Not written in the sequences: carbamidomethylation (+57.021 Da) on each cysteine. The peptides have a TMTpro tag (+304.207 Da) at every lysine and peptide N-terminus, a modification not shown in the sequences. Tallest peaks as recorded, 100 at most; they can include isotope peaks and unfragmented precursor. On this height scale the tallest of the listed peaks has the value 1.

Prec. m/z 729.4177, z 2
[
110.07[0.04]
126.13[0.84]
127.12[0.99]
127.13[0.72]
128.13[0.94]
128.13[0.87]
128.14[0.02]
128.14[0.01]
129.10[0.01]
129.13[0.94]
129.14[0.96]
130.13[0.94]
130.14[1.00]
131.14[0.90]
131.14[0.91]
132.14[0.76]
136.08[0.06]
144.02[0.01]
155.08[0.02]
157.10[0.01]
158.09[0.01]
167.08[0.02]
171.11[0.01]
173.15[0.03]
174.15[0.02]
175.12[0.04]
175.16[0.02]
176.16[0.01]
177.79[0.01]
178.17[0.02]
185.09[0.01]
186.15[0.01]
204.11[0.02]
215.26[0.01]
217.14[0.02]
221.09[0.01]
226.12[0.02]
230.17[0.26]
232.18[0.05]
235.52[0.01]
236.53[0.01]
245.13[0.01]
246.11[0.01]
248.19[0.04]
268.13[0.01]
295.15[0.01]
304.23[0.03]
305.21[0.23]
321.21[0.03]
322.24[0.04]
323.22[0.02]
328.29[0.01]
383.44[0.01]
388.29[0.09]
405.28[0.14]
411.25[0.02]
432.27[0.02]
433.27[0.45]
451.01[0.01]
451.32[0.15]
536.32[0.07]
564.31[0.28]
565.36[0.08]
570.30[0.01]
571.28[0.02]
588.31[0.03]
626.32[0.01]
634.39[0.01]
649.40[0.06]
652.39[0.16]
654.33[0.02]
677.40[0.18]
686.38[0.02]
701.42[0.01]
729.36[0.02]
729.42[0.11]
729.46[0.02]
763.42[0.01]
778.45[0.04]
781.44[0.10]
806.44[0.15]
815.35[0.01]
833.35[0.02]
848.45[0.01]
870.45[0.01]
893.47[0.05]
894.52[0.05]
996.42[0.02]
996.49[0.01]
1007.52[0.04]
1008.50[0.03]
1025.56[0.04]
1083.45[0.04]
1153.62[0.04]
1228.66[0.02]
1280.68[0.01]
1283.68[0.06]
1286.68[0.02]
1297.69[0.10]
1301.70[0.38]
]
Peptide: QMLESNK
Confidence in the match: secure, 99%
Next best: none
Modified residues: only the fixed ones
Theoretical neutral mass: 1456.8205 Da
Cleavages seen: 6 of 6
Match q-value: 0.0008
Residues the ladder does not order: none
Fragment matches: [(451.32, "y1 +K"), (565.36, "y2 +N"), (652.39, "y3 +S"), (781.44, "y4 +E"), (894.52, "y5 +L"), (1025.56, "y6 +M"), (433.27, "b1 +Q"), (564.31, "b2 +M"), (677.40, "b3 +L"), (806.44, "b4 +E"), (893.47, "b5 +S"), (1007.52, "b6 +N"), (634.39, "y3-H2O"), (763.42, "y4-H2O"), (405.28, "a1"), (536.32, "a2"), (649.40, "a3"), (778.45, "a4"), (729.42, "prec++"), (217.14, "int(ML-CO)"), (245.13, "int(ML)"), (305.21, "whole tag"), (126.13, "reporter ion"), (127.12, "reporter ion"), (127.13, "reporter ion"), (128.13, "reporter ion"), (128.13, "reporter ion"), (128.14, "reporter ion"), (128.14, "reporter ion"), (129.13, "reporter ion"), (129.14, "reporter ion"), (130.13, "reporter ion"), (130.14, "reporter ion"), (131.14, "reporter ion"), (131.14, "reporter ion"), (132.14, "reporter ion")]

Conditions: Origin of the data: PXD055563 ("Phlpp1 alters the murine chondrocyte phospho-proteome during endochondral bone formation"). The origin of the sample is Mus musculus. Recorded for this sample: material: chondrocytes; extract: total protein (unenriched); fraction: 07. Proteolysis was carried out with trypsin. MS/MS acquired on Orbitrap Fusion Lumos.